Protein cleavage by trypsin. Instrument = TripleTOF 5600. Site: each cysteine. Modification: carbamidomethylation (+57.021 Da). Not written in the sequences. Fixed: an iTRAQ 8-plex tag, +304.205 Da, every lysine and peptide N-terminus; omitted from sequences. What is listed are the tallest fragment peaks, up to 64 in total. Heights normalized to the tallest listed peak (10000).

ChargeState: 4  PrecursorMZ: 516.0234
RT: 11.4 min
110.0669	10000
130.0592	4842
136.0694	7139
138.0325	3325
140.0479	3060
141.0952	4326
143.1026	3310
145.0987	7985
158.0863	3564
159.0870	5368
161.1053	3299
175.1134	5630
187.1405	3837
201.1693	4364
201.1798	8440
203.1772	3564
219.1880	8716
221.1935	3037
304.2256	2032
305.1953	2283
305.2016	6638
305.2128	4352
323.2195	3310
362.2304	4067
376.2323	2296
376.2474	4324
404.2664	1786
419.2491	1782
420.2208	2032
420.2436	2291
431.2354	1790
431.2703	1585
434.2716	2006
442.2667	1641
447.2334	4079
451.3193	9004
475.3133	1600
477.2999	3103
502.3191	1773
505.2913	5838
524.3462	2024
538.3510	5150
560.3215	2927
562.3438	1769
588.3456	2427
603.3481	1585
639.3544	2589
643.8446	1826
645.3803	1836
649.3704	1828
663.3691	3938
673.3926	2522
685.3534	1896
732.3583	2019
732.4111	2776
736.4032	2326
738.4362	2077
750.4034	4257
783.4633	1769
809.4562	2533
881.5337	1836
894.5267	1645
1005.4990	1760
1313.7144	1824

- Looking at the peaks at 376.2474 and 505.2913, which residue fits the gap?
  Subtraction gives 129.0439, which matches the residue mass of glutamate (E) (129.0426).

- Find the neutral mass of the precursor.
  That works out to 2060.064 Da: (m/z − 1.00728) × 4.

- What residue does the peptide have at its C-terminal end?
  The residue is lysine (K).

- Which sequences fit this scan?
  AETGSWSTQAAESK, 0.99

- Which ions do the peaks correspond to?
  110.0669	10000 ?
130.0592	4842 ?
136.0694	7139 ?
138.0325	3325 ?
140.0479	3060 ?
141.0952	4326 ?
143.1026	3310 ?
145.0987	7985 ?
158.0863	3564 ?
159.0870	5368 ?
161.1053	3299 ?
175.1134	5630 ?
187.1405	3837 ?
201.1693	4364 ?
201.1798	8440 ?
203.1772	3564 ?
219.1880	8716 ?
221.1935	3037 ?
304.2256	2032 ?
305.1953	2283 ?
305.2016	6638 ?
305.2128	4352 tag ion
323.2195	3310 ?
362.2304	4067 ?
376.2323	2296 ?
376.2474	4324 b1
404.2664	1786 ?
419.2491	1782 ?
420.2208	2032 ?
420.2436	2291 ?
431.2354	1790 ?
431.2703	1585 ?
434.2716	2006 ?
442.2667	1641 ?
447.2334	4079 ?
451.3193	9004 y1
475.3133	1600 ?
477.2999	3103 a2
502.3191	1773 ?
505.2913	5838 b2
524.3462	2024 ?
538.3510	5150 y2
560.3215	2927 ?
562.3438	1769 ?
588.3456	2427 ?
603.3481	1585 ?
639.3544	2589 ?
643.8446	1826 ?
645.3803	1836 ?
649.3704	1828 y3-H2O
663.3691	3938 b4
673.3926	2522 ?
685.3534	1896 ?
732.3583	2019 ?
732.4111	2776 ?
736.4032	2326 ?
738.4362	2077 y4
750.4034	4257 b5
783.4633	1769 ?
809.4562	2533 y5
881.5337	1836 ?
894.5267	1645 ?
1005.4990	1760 b7-H2O
1313.7144	1824 ?

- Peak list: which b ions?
  b1, b2, b4 and b5.

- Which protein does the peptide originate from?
  Methyltransferase (Ahy_A10g048378, A0A445B4Z9), residues 225 to 238 (not unique: other genes encoding it, 1).

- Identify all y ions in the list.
  y1, y2, y4 and y5.